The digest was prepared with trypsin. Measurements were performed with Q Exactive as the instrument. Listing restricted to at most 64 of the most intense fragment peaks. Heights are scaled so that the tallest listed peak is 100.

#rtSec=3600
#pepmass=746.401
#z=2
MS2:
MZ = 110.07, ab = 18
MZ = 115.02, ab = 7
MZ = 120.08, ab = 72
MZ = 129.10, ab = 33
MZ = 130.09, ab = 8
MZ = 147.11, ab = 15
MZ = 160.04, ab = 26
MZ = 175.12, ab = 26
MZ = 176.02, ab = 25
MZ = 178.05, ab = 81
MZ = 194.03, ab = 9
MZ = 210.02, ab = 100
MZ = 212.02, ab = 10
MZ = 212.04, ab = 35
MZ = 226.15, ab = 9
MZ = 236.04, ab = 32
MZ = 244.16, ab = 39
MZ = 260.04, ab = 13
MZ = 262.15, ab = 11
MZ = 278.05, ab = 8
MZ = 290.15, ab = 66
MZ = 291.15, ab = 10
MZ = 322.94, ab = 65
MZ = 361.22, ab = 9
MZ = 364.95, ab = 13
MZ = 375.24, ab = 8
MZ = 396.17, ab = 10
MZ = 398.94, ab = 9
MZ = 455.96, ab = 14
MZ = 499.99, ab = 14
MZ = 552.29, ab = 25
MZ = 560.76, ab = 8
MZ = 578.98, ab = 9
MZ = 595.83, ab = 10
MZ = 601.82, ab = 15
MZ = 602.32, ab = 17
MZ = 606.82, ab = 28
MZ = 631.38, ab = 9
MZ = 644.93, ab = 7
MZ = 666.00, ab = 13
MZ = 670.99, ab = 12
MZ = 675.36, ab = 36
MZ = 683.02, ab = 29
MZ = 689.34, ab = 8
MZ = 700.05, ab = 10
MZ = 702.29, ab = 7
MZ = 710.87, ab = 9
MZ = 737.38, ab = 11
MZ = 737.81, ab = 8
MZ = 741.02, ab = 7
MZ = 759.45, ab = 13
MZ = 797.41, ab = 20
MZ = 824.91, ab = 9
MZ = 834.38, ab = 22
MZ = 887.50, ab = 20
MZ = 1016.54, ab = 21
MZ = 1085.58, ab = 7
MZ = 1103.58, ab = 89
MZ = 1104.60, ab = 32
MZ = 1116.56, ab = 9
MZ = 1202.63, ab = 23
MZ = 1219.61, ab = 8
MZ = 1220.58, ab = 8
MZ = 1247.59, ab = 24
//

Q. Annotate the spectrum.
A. 175.12 y1 +R, 262.15 y2 +S, 375.24 y3 +L, 631.38 y5 +QK, 759.45 y6 +Q, 887.50 y7 +Q, 1016.54 y8 +E, 1103.58 y9 +S, 552.29 y9^2, 1202.63 y10 +V, 601.82 y10^2, 675.36 y11^2 +F, 710.87 y12^2 +A, 290.15 b3 +AAF, 1085.58 y9-H2O, 606.82 b11-H2O^2, 120.08 imm(F), 602.32 y10^2 M+1

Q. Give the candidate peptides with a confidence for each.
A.
  AAFVSEQQQKLSR (prob. 99%)

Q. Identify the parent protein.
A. Integrin alpha-3 (ITGA3, P26006, Homo sapiens), residues 629 to 641.